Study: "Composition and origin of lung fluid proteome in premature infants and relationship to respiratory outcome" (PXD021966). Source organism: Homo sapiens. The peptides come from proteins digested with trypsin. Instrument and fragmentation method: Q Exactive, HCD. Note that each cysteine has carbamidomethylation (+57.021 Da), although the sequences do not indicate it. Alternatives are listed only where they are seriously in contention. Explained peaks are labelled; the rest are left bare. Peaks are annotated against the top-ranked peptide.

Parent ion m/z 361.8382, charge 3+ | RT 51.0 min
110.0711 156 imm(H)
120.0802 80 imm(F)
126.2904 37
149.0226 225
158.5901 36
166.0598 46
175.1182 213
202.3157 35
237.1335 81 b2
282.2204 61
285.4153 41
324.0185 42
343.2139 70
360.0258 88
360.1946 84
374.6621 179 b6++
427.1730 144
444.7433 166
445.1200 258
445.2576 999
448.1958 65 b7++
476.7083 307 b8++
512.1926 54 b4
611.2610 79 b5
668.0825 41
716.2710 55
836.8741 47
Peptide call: VHCDVHFGL 99%
Theoretical neutral mass: 1082.4967 Da | Precursor mass error: -3.7 ppm | Intensity explained: 27% | Bond coverage: 6 of 8 | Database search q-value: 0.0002 | From protein: Mucin-5B (MUC5B, Q9HC84) | Taxon: Homo sapiens | Order taken from the database: V1-H2, C3-D4